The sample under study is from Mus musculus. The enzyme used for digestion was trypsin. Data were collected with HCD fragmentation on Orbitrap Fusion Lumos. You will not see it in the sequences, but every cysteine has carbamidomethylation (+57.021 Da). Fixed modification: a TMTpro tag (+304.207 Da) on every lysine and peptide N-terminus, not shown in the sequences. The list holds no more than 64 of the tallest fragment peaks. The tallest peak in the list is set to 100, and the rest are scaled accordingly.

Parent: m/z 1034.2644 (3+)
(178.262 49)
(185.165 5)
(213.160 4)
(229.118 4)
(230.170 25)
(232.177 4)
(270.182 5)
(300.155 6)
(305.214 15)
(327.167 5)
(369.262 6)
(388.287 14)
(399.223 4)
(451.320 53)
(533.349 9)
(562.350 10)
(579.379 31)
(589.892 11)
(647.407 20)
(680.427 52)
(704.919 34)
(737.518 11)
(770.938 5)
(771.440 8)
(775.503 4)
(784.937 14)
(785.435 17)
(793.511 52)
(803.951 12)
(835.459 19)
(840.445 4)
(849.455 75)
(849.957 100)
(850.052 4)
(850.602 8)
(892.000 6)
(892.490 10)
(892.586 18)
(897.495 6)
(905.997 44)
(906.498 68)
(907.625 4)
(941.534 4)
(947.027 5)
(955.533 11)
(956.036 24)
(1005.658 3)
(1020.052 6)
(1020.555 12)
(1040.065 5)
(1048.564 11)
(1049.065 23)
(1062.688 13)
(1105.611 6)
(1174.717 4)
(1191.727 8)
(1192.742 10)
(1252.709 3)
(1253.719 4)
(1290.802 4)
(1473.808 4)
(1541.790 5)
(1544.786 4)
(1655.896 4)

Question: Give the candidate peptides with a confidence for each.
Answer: KLGGTIDDCELVEGLVLTQK (prob. 0.99)

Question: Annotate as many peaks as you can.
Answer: y1 at 451.320; y2 at 579.379; y3 at 680.427; y4 at 793.511; y5 at 892.586; y6 at 1005.658; y7 at 1062.688; y8 at 1191.727; y9 at 1290.802; b1 at 737.518; b1²⁺ at 369.262; b2 at 850.602; b3 at 907.625; b5²⁺ at 533.349; b6²⁺ at 589.892; b7²⁺ at 647.407; b8²⁺ at 704.919; b9²⁺ at 784.937; b10²⁺ at 849.455; b11²⁺ at 905.997; b12²⁺ at 955.533; b13²⁺ at 1020.052; b14²⁺ at 1048.564; y2-NH3 at 562.350; y4-H2O at 775.503; b10-H2O²⁺ at 840.445; b12-NH3²⁺ at 947.027; b18-H2O²⁺ at 1252.709; int(LV-CO) at 185.165; int(LV) at 213.160; int(ID) at 229.118; int(GLV) at 270.182; int(EGL) at 300.155; int(LVEG) at 399.223; tag ion at 305.214; b9²⁺ isotope at 785.435; b10²⁺ isotope at 849.957; b11²⁺ isotope at 906.498; b12²⁺ isotope at 956.036; b13²⁺ isotope at 1020.555; b14²⁺ isotope at 1049.065

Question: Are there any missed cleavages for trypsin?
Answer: Missed sites: 1, after K1.